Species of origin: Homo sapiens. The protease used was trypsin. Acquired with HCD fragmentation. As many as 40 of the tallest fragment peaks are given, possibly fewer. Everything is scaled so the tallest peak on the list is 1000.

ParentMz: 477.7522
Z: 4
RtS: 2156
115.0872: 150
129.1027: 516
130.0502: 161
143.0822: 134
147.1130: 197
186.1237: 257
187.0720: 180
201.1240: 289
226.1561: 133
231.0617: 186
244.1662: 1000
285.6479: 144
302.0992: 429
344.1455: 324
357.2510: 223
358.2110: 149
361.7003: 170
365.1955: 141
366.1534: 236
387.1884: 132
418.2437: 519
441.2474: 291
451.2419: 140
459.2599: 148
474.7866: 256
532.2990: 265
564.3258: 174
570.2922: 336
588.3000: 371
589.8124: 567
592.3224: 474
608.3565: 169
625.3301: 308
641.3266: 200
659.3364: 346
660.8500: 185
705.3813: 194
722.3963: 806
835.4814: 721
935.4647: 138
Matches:
1) GKTATEAADDIINNHLPK | 99%
Modifications: none
Monoisotopic mass: 1906.9749 Da
Cleavages seen: 14 of 17
Annotated peaks:
* 115.09 = internal AA-CO
* 129.10 = y1-H2O
* 143.08 = internal AA
* 147.11 = y1
* 186.12 = b2
* 187.07 = internal AD
* 226.16 = y2-H2O
* 231.06 = internal DD
* 244.17 = y2
* 285.65 = b6-H2O++
* 302.10 = internal ADD
* 344.15 = internal DDI
* 357.25 = y3
* 358.21 = b4
* 361.70 = y6++
* 365.20 = internal NHL
* 366.15 = internal NNH
* 418.24 = y7++
* 441.25 = b5-H2O
* 459.26 = b5
* 474.79 = y8++
* 532.30 = y9++
* 570.29 = b6-H2O
* 588.30 = b6
* 589.81 = y10++
* 608.36 = y5
* 625.33 = y11++
* 641.33 = b7-H2O
* 659.34 = b7
* 660.85 = y12++
* 722.40 = y6
* 835.48 = y7